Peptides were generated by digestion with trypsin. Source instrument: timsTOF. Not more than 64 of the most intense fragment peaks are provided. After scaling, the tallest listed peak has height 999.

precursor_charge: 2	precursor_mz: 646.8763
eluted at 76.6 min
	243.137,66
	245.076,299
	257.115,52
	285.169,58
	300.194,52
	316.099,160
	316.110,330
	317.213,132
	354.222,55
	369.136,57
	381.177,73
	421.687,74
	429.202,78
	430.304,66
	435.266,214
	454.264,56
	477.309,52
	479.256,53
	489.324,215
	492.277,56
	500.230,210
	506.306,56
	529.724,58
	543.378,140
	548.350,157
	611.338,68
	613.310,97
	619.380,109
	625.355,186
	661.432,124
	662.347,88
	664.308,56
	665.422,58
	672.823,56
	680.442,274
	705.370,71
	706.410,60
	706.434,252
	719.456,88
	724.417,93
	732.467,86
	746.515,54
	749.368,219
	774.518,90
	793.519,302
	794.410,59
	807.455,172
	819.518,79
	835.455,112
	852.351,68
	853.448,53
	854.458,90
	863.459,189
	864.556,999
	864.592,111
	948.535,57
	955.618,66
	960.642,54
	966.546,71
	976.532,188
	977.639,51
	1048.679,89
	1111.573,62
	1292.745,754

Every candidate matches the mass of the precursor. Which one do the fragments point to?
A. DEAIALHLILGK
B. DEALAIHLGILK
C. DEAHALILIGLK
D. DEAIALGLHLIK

The answer is A. b and y ions matched to peaks: 16 for A, 14 for B, 10 for C and 11 for D.

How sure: 99%
Interpreted peaks: 317.21: y3; 430.30: y4; 543.38: y5; 680.44: y6; 793.52: y7; 864.56: y8; 977.64: y9; 489.32: y9++; 1048.68: y10; 245.08: b2; 316.11: b3; 429.20: b4; 500.23: b5; 613.31: b6; 863.46: b8; 976.53: b9; 300.19: y3-NH3; 835.46: a8; 948.54: a9; 1292.75: p; 435.27: int IALH; 477.31: int LHLI